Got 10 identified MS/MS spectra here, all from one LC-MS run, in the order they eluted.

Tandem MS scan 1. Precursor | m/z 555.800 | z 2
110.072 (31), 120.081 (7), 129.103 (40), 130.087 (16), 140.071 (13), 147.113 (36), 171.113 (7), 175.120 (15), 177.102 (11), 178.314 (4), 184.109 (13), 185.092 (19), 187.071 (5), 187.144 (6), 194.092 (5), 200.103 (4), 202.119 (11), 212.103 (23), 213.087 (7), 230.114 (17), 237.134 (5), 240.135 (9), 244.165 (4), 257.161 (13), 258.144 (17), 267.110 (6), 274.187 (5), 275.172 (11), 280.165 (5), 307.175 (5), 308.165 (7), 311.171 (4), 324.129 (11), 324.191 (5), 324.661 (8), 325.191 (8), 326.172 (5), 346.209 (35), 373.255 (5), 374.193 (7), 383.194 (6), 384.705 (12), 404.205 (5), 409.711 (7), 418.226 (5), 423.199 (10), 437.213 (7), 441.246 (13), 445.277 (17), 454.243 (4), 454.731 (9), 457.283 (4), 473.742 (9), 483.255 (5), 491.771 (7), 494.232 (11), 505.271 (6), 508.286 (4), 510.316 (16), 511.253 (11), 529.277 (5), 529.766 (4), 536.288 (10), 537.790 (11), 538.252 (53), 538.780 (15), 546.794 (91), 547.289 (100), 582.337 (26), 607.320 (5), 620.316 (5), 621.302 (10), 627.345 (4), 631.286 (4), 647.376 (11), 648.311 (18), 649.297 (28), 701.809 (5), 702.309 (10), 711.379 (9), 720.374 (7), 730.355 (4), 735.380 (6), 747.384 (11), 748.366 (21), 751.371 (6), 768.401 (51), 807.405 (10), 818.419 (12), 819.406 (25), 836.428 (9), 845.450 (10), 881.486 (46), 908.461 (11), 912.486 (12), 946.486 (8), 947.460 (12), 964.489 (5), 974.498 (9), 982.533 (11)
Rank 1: QTLGEHVAQK (confidence 0.99)
Monoisotopic mass: 1109.5829 Da | Measured neutral mass: 1109.585 Da
Peak identities:
147.113	y1+ +K
275.172	y2+ +Q
346.209	y3+ +A
445.277	y4+ +V
582.337	y5+ +H
711.379	y6+ +E
768.401	y7+ +G
384.705	y7++
881.486	y8+ +L
441.246	y8++
982.533	y9+ +T
491.771	y9++
230.114	b2+ +QT
383.194	b7++
836.428	b8+ +A
964.489	b9+ +Q
129.103	y1-H2O+
130.087	y1-NH3+
257.161	y2-H2O+
258.144	y2-NH3+
751.371	y7-NH3+
483.255	y9-NH3++
212.103	b2-H2O+
213.087	b2-NH3+
325.191	b3-H2O+
326.172	b3-NH3+
511.253	b5-H2O+
648.311	b6-H2O+
649.297	b6-NH3+
324.661	b6-H2O++
747.384	b7-H2O+
748.366	b7-NH3+
374.193	b7-H2O++
818.419	b8-H2O+
819.406	b8-NH3+
409.711	b8-H2O++
947.460	b9-NH3+
473.742	b9-H2O++
202.119	a2+
546.794	prec-H2O++
547.289	prec-NH3++
171.113	int LG
187.071	int GE
200.103	int AQ
237.134	int HV
267.110	int EH
324.129	int GEH
423.199	int GEHV
437.213	int LGEH
110.072	immonium H
Likely interfering peptide: GFTC[+57.0215]HHVVR, charge 2, m/z 556.78; its peaks: y1+ 175.120, y2+ 274.187, y3+ 373.255, y4+ 510.316, y5+ 647.376, y6+ 807.405

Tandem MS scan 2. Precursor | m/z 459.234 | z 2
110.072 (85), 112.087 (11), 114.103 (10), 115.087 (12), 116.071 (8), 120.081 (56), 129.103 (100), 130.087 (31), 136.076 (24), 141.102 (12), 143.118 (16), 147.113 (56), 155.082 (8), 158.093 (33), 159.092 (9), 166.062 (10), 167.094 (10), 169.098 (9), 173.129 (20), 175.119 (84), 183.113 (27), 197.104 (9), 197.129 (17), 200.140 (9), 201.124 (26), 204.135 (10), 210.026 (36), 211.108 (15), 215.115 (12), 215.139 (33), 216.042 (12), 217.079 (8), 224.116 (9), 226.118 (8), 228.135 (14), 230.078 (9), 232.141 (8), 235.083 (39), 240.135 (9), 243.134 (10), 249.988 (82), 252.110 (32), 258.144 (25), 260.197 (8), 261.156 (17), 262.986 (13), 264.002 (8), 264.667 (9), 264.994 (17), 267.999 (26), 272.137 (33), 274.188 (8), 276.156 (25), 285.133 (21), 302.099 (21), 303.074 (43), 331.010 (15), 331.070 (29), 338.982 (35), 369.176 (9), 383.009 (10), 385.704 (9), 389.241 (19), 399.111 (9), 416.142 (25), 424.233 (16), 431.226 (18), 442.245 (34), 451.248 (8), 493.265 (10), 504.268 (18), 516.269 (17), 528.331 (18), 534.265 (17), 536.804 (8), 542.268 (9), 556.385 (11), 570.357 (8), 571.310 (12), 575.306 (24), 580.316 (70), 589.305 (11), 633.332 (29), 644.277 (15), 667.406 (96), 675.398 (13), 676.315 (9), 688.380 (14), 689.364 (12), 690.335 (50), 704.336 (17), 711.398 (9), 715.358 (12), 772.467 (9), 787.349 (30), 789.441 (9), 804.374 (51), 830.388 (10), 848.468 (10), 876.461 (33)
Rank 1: LNDADIEK (confidence 0.99)
Monoisotopic mass: 916.4502 Da | Measured neutral mass: 916.453 Da
Peak identities:
147.113	y1+ +K
276.156	y2+ +E
389.241	y3+ +I
504.268	y4+ +D
575.306	y5+ +A
690.335	y6+ +D
804.374	y7+ +N
228.135	b2+ +LN
129.103	y1-H2O+
130.087	y1-NH3+
258.144	y2-H2O+
787.349	y7-NH3+
211.108	b2-NH3+
200.140	a2+

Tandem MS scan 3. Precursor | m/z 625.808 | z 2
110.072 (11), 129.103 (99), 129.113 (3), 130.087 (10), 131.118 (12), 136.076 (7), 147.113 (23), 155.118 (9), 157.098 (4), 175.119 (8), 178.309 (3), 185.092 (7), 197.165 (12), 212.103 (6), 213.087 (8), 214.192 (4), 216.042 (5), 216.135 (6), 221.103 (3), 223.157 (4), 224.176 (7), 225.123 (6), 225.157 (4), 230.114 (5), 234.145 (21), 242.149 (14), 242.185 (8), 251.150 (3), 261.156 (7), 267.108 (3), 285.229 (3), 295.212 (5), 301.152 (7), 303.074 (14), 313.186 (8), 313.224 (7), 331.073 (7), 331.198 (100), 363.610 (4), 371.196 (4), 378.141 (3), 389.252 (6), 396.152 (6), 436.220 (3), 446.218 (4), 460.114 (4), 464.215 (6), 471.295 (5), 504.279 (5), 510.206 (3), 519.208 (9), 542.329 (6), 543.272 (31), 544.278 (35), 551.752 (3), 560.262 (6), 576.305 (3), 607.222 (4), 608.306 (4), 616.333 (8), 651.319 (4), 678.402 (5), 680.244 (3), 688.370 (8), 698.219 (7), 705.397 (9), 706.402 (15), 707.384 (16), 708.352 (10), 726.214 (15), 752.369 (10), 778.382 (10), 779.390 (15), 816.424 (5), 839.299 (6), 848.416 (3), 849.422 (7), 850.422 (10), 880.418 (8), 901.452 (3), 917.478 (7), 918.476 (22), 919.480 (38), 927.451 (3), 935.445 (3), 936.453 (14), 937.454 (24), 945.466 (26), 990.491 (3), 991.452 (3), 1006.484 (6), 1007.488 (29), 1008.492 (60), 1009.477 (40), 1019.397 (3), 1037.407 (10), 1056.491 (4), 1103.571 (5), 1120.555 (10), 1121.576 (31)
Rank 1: LQEQTM[+15.9949]DTLR (confidence 0.90)
Monoisotopic mass: 1249.5973 Da | Measured neutral mass: 1249.601 Da
Peak identities:
175.119	y1+ +R
389.252	y3+ +TL
504.279	y4+ +D
651.319	y5+ +M[+15.9949]
752.369	y6+ +T
880.418	y7+ +Q
1009.477	y8+ +E
242.149	b2+ +LQ
371.196	b3+ +E
688.370	y6-CH4SO+
816.424	y7-CH4SO+
945.466	y8-CH4SO+
991.452	y8-H2O+
560.262	y9-H2O++
225.123	b2-NH3+
129.113	immonium R
Likely interfering peptide: KLASAAYPDPSK, charge 2, m/z 624.33; its peaks: y1+ 147.113, y2+ 234.145, b2+ 242.185, b3+ 313.224, y3+ 331.198, b5+ 471.295, b6+ 542.329, b7+ 705.397, y8+ 848.416, b9+ 917.478, y9+ 935.445, y10+ 1006.484

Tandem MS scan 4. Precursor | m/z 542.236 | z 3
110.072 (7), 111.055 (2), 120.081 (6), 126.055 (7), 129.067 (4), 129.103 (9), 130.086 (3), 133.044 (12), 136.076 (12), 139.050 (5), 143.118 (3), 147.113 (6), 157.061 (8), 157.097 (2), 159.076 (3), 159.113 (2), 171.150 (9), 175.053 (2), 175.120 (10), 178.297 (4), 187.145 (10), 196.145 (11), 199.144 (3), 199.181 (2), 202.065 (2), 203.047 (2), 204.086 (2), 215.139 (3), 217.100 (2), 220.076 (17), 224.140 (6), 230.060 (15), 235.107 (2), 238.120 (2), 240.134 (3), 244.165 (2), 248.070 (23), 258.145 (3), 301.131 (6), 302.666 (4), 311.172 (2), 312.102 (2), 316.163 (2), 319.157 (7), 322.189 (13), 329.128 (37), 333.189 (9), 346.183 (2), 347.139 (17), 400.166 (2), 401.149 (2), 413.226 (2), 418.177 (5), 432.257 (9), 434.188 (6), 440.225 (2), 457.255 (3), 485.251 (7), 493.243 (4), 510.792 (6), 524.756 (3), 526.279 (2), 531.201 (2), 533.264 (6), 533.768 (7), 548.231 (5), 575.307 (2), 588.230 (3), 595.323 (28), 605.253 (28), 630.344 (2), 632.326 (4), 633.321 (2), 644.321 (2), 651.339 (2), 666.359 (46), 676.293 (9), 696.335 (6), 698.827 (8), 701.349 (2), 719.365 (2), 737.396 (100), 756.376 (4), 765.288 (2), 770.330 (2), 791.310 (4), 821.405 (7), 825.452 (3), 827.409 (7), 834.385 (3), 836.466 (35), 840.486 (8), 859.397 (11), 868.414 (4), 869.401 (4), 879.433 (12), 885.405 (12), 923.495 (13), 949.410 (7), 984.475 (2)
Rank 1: ALHYFSDDAGNDGDK (confidence 0.99)
Monoisotopic mass: 1623.6801 Da | Measured neutral mass: 1623.686 Da
Peak identities:
147.113	y1+ +K
319.157	y3+ +GD
434.188	y4+ +D
548.231	y5+ +N
605.253	y6+ +G
676.293	y7+ +A
791.310	y8+ +D
322.189	b3+ +ALH
485.251	b4+ +Y
632.326	b5+ +F
719.365	b6+ +S
834.385	b7+ +D
949.410	b8+ +D
129.103	y1-H2O+
130.086	y1-NH3+
531.201	y5-NH3+
588.230	y6-NH3+
701.349	b6-H2O+
457.255	a4+
110.072	immonium H
120.081	immonium F
136.076	immonium Y
Likely interfering peptide: C[+57.0215]SVAAYVSAR, charge 2, m/z 542.27; its peaks: y1+ 175.120, b2+ 248.070, y3+ 333.189, b3+ 347.139, b4+ 418.177, y4+ 432.257, y5+ 595.323, y6+ 666.359, y7+ 737.396, y8+ 836.466, y9+ 923.495

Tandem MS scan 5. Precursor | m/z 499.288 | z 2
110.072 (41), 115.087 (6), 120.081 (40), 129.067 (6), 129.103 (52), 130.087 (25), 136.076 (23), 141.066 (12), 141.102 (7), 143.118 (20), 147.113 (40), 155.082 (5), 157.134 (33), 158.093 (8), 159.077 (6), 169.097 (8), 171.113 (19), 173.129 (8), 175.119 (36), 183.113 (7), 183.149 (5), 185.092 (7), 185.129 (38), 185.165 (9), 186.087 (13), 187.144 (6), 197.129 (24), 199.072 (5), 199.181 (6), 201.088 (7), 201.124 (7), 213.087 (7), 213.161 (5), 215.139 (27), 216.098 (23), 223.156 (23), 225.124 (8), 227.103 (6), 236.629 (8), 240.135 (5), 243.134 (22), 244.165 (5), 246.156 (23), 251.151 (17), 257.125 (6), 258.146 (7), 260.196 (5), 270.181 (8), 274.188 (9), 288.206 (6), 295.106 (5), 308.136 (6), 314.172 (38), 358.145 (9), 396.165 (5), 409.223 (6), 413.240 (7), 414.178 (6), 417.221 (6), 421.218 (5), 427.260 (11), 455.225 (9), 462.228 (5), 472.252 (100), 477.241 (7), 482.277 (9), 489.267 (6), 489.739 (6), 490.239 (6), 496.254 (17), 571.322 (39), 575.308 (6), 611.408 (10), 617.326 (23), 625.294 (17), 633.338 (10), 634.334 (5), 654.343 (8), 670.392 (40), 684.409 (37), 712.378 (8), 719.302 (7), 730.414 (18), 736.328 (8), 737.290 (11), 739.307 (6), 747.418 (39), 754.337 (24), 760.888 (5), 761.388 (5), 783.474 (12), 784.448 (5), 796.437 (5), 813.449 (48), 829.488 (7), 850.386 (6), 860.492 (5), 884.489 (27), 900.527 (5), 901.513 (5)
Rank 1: LAELVPEAR (confidence 0.99)
Monoisotopic mass: 996.5604 Da | Measured neutral mass: 996.561 Da
Peak identities:
175.119	y1+ +R
246.156	y2+ +A
472.252	y4+ +PE
236.629	y4++
571.322	y5+ +V
684.409	y6+ +L
813.449	y7+ +E
884.489	y8+ +A
185.129	b2+ +LA
314.172	b3+ +E
427.260	b4+ +L
158.093	y1-NH3+
455.225	y4-NH3+
157.134	a2+
413.240	int AELV

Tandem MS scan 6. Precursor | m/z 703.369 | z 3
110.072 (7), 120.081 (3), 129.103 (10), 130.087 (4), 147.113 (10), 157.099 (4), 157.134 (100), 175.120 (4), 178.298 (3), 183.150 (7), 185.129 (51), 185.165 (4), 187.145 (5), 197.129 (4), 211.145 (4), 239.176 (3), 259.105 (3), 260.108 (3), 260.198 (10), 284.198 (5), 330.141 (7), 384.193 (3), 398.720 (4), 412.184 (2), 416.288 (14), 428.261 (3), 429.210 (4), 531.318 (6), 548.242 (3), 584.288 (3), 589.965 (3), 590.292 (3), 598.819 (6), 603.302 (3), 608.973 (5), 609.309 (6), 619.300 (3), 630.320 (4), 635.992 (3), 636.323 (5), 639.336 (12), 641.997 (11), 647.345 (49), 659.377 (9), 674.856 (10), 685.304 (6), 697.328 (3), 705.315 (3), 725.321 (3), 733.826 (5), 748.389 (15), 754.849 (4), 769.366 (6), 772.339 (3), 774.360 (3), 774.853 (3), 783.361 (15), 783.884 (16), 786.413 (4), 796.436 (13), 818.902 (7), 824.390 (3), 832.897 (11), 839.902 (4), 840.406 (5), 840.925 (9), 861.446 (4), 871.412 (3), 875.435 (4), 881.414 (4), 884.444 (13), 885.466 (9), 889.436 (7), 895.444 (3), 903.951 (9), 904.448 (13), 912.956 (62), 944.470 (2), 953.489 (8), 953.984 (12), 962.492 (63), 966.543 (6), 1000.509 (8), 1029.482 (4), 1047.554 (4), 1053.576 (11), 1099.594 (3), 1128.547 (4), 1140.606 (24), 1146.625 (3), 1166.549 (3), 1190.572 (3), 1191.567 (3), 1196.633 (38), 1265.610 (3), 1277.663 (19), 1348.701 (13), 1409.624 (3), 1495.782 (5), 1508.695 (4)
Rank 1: AIVGSNAFAHSSGIHQDGVLK (confidence 0.99)
Monoisotopic mass: 2107.0811 Da | Measured neutral mass: 2107.085 Da
Peak identities:
147.113	y1+ +K
260.198	y2+ +L
416.288	y4+ +GV
531.318	y5+ +D
659.377	y6+ +Q
796.436	y7+ +H
398.720	y7++
966.543	y9+ +GI
1053.576	y10+ +S
1140.606	y11+ +S
1277.663	y12+ +H
639.336	y12++
1348.701	y13+ +A
674.856	y13++
1495.782	y14+ +F
748.389	y14++
840.925	y16++ +NA
884.444	y17++ +S
912.956	y18++ +G
608.973	y18+++
962.492	y19++ +V
641.997	y19+++
185.129	b2+ +AI
284.198	b3+ +V
129.103	y1-H2O+
130.087	y1-NH3+
903.951	y18-H2O++
904.448	y18-NH3++
953.489	y19-H2O++
953.984	y19-NH3++
157.134	a2+
157.099	int VG
259.105	int GSN
330.141	int GSNA
110.072	immonium H
120.081	immonium F
609.309	y18+++ isotope
Likely interfering peptide: LPPVDVETQPGVR, charge 2, m/z 703.89; its peaks: y1+ 175.120, b2+ 211.145, y4+ 428.261, y7+ 786.413, y9+ 1000.509, y11+ 1196.633

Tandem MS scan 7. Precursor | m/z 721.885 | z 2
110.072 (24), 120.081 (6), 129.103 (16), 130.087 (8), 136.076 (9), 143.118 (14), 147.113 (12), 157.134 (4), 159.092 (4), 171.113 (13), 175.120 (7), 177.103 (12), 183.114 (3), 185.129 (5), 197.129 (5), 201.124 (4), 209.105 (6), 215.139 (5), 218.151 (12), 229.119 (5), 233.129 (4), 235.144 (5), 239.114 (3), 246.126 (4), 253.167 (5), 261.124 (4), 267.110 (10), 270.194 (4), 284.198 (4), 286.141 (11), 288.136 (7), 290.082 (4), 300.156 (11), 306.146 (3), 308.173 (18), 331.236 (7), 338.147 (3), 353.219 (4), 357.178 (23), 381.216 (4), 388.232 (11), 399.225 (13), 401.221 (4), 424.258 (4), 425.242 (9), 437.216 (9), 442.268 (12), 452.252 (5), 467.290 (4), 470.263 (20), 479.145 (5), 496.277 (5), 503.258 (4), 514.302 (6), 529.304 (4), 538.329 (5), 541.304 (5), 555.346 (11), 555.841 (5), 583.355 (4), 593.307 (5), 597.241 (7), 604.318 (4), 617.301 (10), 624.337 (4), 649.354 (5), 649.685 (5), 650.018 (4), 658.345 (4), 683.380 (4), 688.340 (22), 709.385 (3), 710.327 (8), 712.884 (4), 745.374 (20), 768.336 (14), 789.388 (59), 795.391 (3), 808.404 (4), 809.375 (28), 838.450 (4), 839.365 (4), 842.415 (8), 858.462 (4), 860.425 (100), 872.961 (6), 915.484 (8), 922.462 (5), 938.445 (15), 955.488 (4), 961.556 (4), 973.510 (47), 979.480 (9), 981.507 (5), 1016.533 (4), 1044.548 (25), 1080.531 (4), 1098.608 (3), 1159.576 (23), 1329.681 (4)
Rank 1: LGLDALATANDVNR (confidence 0.99)
Monoisotopic mass: 1441.7525 Da | Measured neutral mass: 1441.755 Da
Peak identities:
175.120	y1+ +R
388.232	y3+ +VN
503.258	y4+ +D
617.301	y5+ +N
688.340	y6+ +A
789.388	y7+ +T
860.425	y8+ +A
973.510	y9+ +L
1044.548	y10+ +A
1159.576	y11+ +D
1329.681	y13+ +GL
171.113	b2+ +LG
284.198	b3+ +L
399.225	b4+ +D
470.263	b5+ +A
842.415	y8-H2O+
381.216	b4-H2O+
452.252	b5-H2O+
143.118	a2+
442.268	a5+
712.884	prec-H2O++
157.134	int AL-CO
185.129	int AL
201.124	int LD-CO
229.119	int LD
286.141	int GLD
300.156	int LDA
357.178	int GLDA

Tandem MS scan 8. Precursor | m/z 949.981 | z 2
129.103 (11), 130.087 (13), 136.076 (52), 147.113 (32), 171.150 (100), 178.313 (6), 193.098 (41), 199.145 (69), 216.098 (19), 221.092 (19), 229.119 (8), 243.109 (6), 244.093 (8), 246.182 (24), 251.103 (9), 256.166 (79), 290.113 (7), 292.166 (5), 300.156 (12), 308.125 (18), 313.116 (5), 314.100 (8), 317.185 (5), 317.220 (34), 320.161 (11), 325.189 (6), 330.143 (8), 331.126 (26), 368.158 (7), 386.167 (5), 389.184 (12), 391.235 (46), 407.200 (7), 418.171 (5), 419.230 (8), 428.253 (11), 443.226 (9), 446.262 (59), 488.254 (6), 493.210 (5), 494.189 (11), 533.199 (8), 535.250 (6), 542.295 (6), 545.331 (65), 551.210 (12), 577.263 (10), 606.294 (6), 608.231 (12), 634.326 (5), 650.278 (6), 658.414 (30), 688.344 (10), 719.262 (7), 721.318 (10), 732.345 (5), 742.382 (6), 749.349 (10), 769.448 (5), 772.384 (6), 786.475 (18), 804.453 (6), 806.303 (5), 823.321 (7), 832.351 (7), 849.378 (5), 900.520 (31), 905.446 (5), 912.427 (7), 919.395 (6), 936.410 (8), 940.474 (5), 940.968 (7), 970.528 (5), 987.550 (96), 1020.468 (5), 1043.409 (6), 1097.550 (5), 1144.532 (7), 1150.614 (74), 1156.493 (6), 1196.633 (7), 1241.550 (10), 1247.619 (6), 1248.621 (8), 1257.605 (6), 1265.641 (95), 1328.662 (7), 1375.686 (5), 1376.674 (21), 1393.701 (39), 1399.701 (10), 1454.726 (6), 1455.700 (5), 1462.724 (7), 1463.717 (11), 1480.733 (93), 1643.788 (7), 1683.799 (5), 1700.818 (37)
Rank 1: VVGYSQDYSNQIVEAVK (confidence 0.99)
Monoisotopic mass: 1897.9422 Da | Measured neutral mass: 1897.947 Da
Peak identities:
147.113	y1+ +K
246.182	y2+ +V
317.220	y3+ +A
446.262	y4+ +E
545.331	y5+ +V
658.414	y6+ +I
786.475	y7+ +Q
900.520	y8+ +N
987.550	y9+ +S
1150.614	y10+ +Y
1265.641	y11+ +D
1393.701	y12+ +Q
1480.733	y13+ +S
1643.788	y14+ +Y
1700.818	y15+ +G
199.145	b2+ +VV
256.166	b3+ +G
419.230	b4+ +Y
634.326	b6+ +SQ
749.349	b7+ +D
1241.550	b11+
129.103	y1-H2O+
130.087	y1-NH3+
428.253	y4-H2O+
769.448	y7-NH3+
970.528	y9-NH3+
1248.621	y11-NH3+
1375.686	y12-H2O+
1376.674	y12-NH3+
688.344	y12-H2O++
1462.724	y13-H2O+
1463.717	y13-NH3+
1683.799	y15-NH3+
488.254	b5-H2O+
171.150	a2+
391.235	a4+
940.968	prec-H2O++
193.098	int GY-CO
216.098	int SQ
221.092	int GY
229.119	int VE
243.109	int NQ
244.093	int QD
251.103	int YS
290.113	int GYS-H2O
300.156	int VEA
308.125	int GYS
313.116	int SQD-H2O
320.161	int VGY
330.143	int SNQ
331.126	int SQD
443.226	int SNQI
493.210	int YSNQ
494.189	int YSQD
136.076	immonium Y

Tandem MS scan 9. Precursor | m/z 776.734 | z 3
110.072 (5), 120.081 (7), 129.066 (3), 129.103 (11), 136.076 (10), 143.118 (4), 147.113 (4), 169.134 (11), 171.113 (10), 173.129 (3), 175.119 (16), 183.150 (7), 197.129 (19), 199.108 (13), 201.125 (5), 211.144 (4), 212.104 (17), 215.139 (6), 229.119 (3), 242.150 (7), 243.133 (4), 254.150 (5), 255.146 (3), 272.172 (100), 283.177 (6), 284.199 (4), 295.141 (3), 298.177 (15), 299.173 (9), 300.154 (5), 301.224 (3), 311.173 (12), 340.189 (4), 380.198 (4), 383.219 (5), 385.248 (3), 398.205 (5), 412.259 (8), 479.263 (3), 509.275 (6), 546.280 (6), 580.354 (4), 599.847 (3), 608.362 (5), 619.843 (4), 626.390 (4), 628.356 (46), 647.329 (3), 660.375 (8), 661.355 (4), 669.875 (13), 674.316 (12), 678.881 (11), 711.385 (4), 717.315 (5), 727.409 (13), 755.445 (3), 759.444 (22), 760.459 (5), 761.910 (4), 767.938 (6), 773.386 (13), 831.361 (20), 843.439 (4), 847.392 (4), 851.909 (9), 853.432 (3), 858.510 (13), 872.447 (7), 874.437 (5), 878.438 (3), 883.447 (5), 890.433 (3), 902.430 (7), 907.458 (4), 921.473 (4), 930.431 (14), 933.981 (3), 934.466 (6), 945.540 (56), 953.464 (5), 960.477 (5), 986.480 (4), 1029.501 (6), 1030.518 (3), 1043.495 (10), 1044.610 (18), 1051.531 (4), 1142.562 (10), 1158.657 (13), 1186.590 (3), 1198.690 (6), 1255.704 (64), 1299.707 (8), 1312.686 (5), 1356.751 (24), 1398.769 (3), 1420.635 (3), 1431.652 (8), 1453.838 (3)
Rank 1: LGLQLTPGKDFEVVNNESDPR (confidence 0.99)
Monoisotopic mass: 2327.1757 Da | Measured neutral mass: 2327.180 Da
Peak identities:
175.119	y1+ +R
272.172	y2+ +P
717.315	y6+
831.361	y7+ +N
930.431	y8+ +V
1029.501	y9+ +V
1420.635	y12+ +DFE
851.909	y15++ +PGK
902.430	y16++ +T
171.113	b2+ +LG
284.199	b3+ +L
412.259	b4+ +Q
626.390	b6+ +LT
1299.707	b12+
1398.769	b13+ +V
255.146	y2-NH3+
143.118	a2+
283.177	int PGK
299.173	int GLQ
398.205	int PGKD
674.316	int PGKDFE
120.081	immonium F

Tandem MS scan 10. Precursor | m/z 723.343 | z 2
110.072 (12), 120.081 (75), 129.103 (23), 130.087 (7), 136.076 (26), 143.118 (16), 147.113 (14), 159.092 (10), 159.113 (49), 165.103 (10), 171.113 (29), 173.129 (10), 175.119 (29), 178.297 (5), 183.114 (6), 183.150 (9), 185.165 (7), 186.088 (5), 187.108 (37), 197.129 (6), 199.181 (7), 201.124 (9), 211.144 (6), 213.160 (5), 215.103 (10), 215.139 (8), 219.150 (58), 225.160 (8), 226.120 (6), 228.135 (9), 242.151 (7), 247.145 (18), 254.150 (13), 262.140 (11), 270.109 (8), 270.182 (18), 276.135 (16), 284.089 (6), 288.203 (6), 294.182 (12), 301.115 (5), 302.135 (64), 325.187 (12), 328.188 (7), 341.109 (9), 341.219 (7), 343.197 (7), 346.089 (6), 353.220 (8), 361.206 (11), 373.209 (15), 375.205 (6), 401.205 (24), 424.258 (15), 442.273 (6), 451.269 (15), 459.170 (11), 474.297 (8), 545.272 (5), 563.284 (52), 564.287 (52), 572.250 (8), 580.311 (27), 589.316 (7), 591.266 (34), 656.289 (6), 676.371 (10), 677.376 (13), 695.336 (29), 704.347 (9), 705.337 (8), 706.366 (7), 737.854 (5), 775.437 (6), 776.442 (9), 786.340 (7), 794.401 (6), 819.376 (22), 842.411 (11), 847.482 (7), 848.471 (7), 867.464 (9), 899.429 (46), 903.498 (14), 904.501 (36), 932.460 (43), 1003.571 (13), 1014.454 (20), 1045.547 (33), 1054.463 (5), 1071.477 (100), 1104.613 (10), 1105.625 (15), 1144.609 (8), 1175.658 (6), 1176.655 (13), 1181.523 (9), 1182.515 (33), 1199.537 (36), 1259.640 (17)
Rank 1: VFQGDGFDEYLR (confidence 0.99)
Monoisotopic mass: 1444.6623 Da | Measured neutral mass: 1444.671 Da
Peak identities:
175.119	y1+ +R
288.203	y2+ +L
451.269	y3+ +Y
580.311	y4+ +E
695.336	y5+ +D
842.411	y6+ +F
899.429	y7+ +G
1014.454	y8+ +D
1071.477	y9+ +G
1199.537	y10+ +Q
247.145	b2+ +VF
375.205	b3+ +Q
563.284	y4-NH3+
1181.523	y10-H2O+
1182.515	y10-NH3+
591.266	y10-H2O++
219.150	a2+
301.115	int QGD
120.081	immonium F
136.076	immonium Y
Likely interfering peptide: SVDVILDDDLVDK, charge 2, m/z 723.37; its peaks: y1+ 147.113, b2+ 187.108, y2+ 262.140, b3+ 302.135, y3+ 361.206, b4+ 401.205, y4+ 474.297, y6+ 704.347, y7+ 819.376, y8+ 932.460, y9+ 1045.547, y10+ 1144.609, y11+ 1259.640

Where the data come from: Cleaved with trypsin. Acquisition: HCD on Orbitrap Fusion Lumos.